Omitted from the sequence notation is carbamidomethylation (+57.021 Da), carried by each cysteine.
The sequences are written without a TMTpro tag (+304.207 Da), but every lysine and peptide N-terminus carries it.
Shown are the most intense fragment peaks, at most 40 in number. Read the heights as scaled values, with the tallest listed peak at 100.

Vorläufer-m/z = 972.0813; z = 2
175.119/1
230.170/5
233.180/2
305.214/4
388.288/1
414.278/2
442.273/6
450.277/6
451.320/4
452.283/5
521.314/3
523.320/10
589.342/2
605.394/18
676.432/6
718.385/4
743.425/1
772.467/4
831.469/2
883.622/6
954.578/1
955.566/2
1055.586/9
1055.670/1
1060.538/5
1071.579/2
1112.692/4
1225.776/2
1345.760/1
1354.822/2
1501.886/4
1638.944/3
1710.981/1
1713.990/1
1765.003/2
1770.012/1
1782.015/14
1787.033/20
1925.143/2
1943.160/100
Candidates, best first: {"HFELGGDKK": "99%"}
Modified residues: only the fixed ones; Elemental formula: C70[13C]21H146N16[15N]6O23; Calculated monoisotopic mass: 1942.1458 Da; Backbone bonds with an ion: 7 of 8; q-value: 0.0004; Protein: 60S ribosomal protein L36a-like (LOC103066224, A0A9F2R373); Protein's organism: Python bivittatus; Neutral mass: 1942.148 Da; Stretches of unproven order: G6-D7
Peaks accounted for:
305.214  cleaved tag
414.278  a1
442.273  b1
451.320  y1
589.342  b2
718.385  b3
831.469  b4
883.622  y2
1055.670  y4
1060.538  b7
1112.692  y5
1225.776  y6
1354.822  y7
1501.886  y8
1943.160  precursor

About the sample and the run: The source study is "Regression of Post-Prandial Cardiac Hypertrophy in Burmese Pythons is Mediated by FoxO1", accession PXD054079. Origin (species): Python bivittatus. Recorded for this sample: material: heart ventricle tissue; mixed: pooled feeding timepoints (TMT multiplex). Cleavage enzyme: trypsin. Spectrometer: Q Exactive HF-X. Note that fragments of known charge are reported as if singly charged.